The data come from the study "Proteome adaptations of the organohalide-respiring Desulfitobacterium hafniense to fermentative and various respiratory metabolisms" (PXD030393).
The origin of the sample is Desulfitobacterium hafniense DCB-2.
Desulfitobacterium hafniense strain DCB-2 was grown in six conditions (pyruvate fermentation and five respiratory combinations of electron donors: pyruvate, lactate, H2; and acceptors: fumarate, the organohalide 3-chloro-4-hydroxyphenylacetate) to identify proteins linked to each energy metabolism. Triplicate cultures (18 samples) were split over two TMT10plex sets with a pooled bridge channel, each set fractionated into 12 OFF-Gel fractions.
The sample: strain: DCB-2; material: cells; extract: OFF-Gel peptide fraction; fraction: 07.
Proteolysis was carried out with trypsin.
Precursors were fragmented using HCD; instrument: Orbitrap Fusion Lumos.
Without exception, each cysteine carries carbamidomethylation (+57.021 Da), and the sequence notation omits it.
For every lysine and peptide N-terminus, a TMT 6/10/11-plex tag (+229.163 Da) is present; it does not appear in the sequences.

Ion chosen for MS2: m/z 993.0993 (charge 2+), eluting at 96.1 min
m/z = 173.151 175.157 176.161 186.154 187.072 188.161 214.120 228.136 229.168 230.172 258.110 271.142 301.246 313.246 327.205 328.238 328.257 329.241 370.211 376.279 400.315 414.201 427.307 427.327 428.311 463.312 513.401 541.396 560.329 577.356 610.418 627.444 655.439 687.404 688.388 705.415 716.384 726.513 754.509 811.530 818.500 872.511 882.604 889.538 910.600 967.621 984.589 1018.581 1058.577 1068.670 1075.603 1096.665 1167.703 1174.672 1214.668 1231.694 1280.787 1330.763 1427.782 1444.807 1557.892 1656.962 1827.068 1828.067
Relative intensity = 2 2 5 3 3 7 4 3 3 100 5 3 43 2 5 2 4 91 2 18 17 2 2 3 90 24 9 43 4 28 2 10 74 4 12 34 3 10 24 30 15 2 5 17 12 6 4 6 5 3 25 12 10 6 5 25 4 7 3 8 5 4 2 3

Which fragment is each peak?
y1 = 376.279, y2 = 463.312, y3 = 577.356, y4 = 705.415, y5 = 818.500, y6 = 889.538, y7 = 1018.581, y8 = 1075.603, y9 = 1174.672, y10 = 1231.694, y11 = 1330.763, y12 = 1444.807, y13 = 1557.892, y14 = 1656.962, b1 = 329.241, b2 = 428.311, b3 = 541.396, b4 = 655.439, b5 = 754.509, b6 = 811.530, b7 = 910.600, b8 = 967.621, b9 = 1096.665, b10 = 1167.703, b11 = 1280.787, y3-NH3 = 560.329, y4-H2O = 687.404, y4-NH3 = 688.388, y6-NH3 = 872.511, y8-NH3 = 1058.577, y10-NH3 = 1214.668, y12-NH3 = 1427.782, a1 = 301.246, a2 = 400.315, a3 = 513.401, a4 = 627.444, a5 = 726.513, a7 = 882.604, a9 = 1068.670, precursor-NH3++ = 984.589, internal GE = 187.072, internal NV = 214.120, internal IN = 228.136, internal GEA = 258.110, internal NVG = 271.142, internal VIN = 327.205, internal NVGV = 370.211, whole tag = 230.172

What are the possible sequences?
VVINVGVGEAIQNSK, high

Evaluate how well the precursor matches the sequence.
Error in ppm: +5.9 (calculated m/z 993.0934).

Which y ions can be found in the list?
y1, y2, y3, y4, y5, y6, y7, y8, y9, y10, y11, y12, y13 and y14.

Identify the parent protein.
Large ribosomal subunit protein uL5 (rplE, B8G1X8), residues 34 to 48.